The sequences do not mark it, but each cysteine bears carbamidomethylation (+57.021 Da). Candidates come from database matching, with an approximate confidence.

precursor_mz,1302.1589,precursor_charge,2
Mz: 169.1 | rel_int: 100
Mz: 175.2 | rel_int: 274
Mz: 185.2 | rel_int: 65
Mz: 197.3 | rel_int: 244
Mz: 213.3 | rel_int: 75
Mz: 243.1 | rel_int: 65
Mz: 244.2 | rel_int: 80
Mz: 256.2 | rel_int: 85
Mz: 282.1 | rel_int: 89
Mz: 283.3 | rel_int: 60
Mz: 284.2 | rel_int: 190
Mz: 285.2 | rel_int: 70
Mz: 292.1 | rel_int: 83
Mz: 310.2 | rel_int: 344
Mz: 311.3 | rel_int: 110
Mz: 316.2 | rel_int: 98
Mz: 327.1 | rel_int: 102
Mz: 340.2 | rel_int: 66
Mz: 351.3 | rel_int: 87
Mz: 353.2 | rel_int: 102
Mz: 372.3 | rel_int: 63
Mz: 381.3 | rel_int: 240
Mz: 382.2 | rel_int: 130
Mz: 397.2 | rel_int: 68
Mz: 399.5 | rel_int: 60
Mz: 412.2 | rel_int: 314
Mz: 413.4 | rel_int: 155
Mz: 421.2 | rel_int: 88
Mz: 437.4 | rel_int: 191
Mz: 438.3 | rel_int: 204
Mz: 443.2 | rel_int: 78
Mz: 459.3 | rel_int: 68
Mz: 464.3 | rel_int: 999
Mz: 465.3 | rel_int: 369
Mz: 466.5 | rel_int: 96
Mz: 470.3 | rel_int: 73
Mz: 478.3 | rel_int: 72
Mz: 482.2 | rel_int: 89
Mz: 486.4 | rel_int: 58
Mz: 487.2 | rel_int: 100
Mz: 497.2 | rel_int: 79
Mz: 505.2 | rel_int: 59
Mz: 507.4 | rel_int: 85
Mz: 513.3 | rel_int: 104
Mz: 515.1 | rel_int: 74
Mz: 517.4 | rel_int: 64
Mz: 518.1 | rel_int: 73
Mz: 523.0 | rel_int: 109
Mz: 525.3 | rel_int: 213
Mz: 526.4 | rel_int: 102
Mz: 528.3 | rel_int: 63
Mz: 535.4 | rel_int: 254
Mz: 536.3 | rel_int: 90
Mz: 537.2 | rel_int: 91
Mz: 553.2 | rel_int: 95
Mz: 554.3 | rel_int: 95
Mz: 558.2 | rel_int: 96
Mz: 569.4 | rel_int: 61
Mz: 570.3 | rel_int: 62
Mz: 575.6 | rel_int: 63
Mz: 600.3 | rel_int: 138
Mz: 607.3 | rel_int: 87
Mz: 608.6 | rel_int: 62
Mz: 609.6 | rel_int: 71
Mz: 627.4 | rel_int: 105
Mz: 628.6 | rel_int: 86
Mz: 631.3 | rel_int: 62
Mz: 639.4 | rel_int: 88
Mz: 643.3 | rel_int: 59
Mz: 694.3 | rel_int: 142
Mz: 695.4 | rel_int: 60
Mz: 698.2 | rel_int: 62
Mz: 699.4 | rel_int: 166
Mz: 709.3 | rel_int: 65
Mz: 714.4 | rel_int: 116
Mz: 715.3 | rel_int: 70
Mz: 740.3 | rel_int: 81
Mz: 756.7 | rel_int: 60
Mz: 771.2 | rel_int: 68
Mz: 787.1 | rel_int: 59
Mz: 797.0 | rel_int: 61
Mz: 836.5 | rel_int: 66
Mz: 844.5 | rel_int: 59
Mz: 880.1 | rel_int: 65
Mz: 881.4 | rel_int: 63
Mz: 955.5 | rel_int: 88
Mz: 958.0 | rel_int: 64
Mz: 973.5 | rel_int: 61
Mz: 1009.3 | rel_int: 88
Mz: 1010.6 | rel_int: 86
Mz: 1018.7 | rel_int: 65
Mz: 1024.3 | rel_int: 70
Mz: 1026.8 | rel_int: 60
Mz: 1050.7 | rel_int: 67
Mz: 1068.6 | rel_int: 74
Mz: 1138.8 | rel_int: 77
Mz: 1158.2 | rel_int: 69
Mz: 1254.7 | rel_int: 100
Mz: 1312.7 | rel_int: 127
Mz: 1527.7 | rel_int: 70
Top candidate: (+26)-LGLATAPWQLLTSTDEWSGIFDR
Probability correct: 0.90
Calculated mass: 2602.3068 Da
Mass error: -1.3 ppm
Bond coverage: 10 of 22
Measured neutral mass: 2602.303 Da
Assignments: a2+ (169.1), y1+ (175.2), b2+ (197.3), b3+ (310.2), b4+ (381.3), y3+ (437.4), b5-H2O+ (464.3), b5-H2O+ isotope (465.3), b5+ (482.2), a6+ (525.3), b6-H2O+ (535.4), b6-H2O+ isotope (536.3), y5+ (607.3), y6+ (694.3), y6+ isotope (695.4), b8+ (836.5), y11+ (1312.7)

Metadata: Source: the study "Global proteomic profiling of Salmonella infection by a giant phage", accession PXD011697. The sample originates from Salmonella phage SPN3US. Protein digestion was performed with trypsin. The instrument used was Orbitrap Fusion Lumos. MS2 resolution: low (0.5 m/z tolerance).